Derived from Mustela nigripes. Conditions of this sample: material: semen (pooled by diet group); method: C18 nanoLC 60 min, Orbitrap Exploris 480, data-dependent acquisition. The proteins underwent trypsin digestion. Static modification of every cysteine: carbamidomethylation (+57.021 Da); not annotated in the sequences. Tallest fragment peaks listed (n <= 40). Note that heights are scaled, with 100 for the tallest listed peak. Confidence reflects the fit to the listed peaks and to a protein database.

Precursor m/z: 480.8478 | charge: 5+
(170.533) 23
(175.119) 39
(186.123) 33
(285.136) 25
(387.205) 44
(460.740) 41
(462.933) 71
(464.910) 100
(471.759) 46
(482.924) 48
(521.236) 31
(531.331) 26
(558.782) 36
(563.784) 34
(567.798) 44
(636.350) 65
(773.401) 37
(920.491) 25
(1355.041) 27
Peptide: TKLEDHMEGIINVFHQFSVR (confidence 90%)
Formula: C107H166N30O31S
Precursor error: -1.2 ppm
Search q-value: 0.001
Residues whose order the peaks leave open: T1-G9, I10-V13, Q16-V19
Peak labels: 175.119 is y1, 636.350 is y5, 773.401 is y6, 387.205 is y6++, 460.740 is y7++, 521.236 is b9++, 558.782 is y9-NH3++